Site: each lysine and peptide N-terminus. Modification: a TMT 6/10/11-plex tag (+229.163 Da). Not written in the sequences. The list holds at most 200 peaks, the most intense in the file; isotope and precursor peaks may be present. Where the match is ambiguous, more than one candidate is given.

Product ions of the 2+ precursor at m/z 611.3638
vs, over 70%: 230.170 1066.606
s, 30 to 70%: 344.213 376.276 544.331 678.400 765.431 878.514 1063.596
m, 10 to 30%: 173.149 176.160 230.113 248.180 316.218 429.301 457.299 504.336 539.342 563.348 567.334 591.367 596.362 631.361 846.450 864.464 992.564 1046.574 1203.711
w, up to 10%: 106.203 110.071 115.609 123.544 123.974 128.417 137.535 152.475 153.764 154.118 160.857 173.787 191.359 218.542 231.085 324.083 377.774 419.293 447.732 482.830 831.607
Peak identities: cleaved tag 230.170, a1 316.218, b1 344.213, y1 376.276, a2 429.301, b2 457.299, y2 504.336, b3 544.331, y3 591.367, b4 631.361, y4 678.400, y5 765.431, b6 846.450, y6 878.514
Putative IDs: {"NLSSSQK": "secure, 99%"}
PTMs: only the fixed ones | Formula: C46[13C]8H94N12[15N]2O17 | Calculated monoisotopic mass: 1220.7130 Da | Share of listed intensity explained: 50% | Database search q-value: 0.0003 | Species: Canis lupus | Stretches of unproven order: none

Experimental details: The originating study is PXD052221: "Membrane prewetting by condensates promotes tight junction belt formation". The sample material stems from Canis lupus familiaris. Sample conditions: strain: MDCK-II. The proteins had been digested by trypsin. The instrument was Orbitrap Fusion Lumos.